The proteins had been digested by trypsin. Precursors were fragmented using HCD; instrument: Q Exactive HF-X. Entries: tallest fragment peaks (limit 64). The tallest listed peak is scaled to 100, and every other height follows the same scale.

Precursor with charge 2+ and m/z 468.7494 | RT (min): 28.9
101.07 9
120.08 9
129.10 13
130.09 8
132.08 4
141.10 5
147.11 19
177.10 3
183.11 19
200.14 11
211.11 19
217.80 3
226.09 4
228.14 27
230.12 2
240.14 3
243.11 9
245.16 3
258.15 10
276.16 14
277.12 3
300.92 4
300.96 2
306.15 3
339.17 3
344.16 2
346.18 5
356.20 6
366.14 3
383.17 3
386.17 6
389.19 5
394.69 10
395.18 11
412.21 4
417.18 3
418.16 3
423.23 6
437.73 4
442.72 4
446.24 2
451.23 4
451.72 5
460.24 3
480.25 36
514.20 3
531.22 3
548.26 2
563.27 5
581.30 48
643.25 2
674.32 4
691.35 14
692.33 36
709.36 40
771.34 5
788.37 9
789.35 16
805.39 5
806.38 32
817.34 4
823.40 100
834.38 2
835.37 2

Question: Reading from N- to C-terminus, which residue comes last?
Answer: That is lysine (K).

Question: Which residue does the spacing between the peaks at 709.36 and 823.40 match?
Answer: The gap is 114.04, which matches asparagine (N), residue mass 114.04.

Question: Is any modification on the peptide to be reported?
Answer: No, none.

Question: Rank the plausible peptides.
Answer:
* INQTGFEK - secure, 99%

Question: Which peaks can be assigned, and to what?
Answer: 147.11 y1 +K | 276.16 y2 +E | 423.23 y3 +F | 480.25 y4 +G | 581.30 y5 +T | 709.36 y6 +Q | 823.40 y7 +N | 412.21 y7(2+) | 228.14 b2 +IN | 356.20 b3 +Q | 129.10 y1-H2O | 130.09 y1-NH3 | 258.15 y2-H2O | 691.35 y6-H2O | 692.33 y6-NH3 | 346.18 y6-H2O(2+) | 805.39 y7-H2O | 806.38 y7-NH3 | 211.11 b2-NH3 | 339.17 b3-NH3 | 200.14 a2 | 460.24 precursor-NH3(2+) | 230.12 internal QT | 243.11 internal NQ | 277.12 internal FE | 306.15 internal TGF | 344.16 internal NQT | 101.07 imm Q | 120.08 imm F

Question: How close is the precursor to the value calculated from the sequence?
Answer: With a calculated m/z of 468.7429, the error comes to +13.9 ppm.